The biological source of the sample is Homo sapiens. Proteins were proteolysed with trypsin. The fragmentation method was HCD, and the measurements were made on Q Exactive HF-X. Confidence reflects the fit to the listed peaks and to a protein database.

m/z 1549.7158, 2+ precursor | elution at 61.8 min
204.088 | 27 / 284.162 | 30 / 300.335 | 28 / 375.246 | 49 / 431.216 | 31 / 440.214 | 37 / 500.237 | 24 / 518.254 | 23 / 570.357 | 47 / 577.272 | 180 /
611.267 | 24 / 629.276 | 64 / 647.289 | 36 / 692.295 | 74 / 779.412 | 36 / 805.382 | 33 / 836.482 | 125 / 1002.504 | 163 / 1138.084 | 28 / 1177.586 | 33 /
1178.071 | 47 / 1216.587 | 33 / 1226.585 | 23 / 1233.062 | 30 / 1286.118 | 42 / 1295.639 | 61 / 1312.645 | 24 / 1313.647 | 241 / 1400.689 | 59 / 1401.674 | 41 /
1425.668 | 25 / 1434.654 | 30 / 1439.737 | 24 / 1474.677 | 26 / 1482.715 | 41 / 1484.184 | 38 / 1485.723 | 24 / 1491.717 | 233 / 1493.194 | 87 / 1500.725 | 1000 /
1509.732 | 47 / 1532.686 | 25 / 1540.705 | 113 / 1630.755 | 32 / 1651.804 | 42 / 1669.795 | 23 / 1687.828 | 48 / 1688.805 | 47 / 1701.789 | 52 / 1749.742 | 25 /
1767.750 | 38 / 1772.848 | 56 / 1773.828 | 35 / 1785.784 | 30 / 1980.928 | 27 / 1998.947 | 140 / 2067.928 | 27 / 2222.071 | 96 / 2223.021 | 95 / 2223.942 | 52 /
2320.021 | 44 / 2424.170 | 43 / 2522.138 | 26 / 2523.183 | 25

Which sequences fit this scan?
STLESEK[+4.0251]PGS[+79.9663]PEAAETSPPSNIIDHC[+57.0215]EK[+4.0251] - 99%

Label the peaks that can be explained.
  1500.725 parent-H3PO4++
  1313.647 y(11)
  577.272 y(4)
  1002.504 b(10)-H3PO4
  1998.947 y(18)
  1540.705 parent-H2O++
  2222.071 y(21)-H3PO4
  692.295 y(5)
  629.276 b(6)-H2O
  1295.639 y(11)-H2O
  1400.689 y(12)
  1772.848 y(16)
  1701.789 y(15)
  1687.828 b(17)-H3PO4
  2320.021 y(21)
  2424.170 b(24)-H3PO4
  1767.750 b(17)-H2O
  440.214 y(3)
  647.289 b(6)
  779.412 b(7)
  1177.586 y(22)-H3PO4++
  805.382 y(6)
  1216.587 y(10)
  1630.755 y(14)
  431.216 b(4)
  1785.784 b(17)
  284.162 b(3)-H2O
  1980.928 y(18)-H2O
  2522.138 b(24)
  1425.668 b(27)-H3PO4++
  500.237 b(5)-H2O
  518.254 b(5)
  1226.585 y(22)++

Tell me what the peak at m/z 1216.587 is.
What appears at m/z 1216.587 is y(10), namely the last 10 residues (PSNIIDHCEK), charge 1+.

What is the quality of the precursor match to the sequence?
Compared with the calculated m/z (1549.7092), the error amounts to +4.3 ppm.